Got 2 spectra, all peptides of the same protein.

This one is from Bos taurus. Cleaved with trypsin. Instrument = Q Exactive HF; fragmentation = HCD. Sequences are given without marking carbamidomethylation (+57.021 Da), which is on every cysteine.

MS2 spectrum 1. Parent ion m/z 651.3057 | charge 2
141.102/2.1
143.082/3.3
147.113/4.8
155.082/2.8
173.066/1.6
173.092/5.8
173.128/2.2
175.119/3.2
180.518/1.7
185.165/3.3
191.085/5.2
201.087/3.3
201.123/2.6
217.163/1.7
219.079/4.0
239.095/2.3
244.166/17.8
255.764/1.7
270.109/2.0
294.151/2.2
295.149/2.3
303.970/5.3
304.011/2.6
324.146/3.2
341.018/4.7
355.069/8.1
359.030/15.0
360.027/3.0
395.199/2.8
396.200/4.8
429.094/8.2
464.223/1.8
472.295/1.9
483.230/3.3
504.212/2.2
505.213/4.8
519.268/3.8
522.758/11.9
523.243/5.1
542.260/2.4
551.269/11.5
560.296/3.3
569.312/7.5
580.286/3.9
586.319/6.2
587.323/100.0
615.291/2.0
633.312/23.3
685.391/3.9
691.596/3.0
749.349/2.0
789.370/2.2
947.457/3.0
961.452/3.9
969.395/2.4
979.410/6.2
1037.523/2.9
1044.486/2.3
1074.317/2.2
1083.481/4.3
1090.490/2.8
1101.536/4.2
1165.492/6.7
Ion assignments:
y1 +K: 147.113
y2 +P: 244.166
y6: 685.391
y8 +DM(ox): 947.457
y9 +P: 1044.486
y9++: 522.758
y10 +G: 1101.536
y10++: 551.269
b2 +AE: 201.087
y10-CH4SO++: 519.268
y10-H2O++: 542.260
a2: 173.092
Putative peptide: AEGPDM(ox)DVNLPK - 99%

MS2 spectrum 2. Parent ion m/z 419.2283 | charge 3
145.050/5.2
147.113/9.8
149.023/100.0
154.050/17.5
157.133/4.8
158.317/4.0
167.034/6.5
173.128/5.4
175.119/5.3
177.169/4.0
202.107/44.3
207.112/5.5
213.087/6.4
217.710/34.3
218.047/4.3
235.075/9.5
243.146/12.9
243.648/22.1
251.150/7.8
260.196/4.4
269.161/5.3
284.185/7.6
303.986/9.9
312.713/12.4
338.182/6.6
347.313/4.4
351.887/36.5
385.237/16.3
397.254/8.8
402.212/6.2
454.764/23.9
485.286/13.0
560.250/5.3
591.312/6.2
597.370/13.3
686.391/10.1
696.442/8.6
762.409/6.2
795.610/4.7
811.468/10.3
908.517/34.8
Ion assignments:
y1 +K: 147.113
y2 +L: 260.196
y3 +H: 397.254
y5 +SL: 597.370
y6 +V: 696.442
y7 +D: 811.468
y8 +P: 908.517
y8++: 454.764
a2: 173.128
internal SLH: 338.182
Putative peptide: ISM(ox)PDVSLHLK - 99%

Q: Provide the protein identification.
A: AHNAK nucleoprotein (AHNAK, A0A3Q1NE82).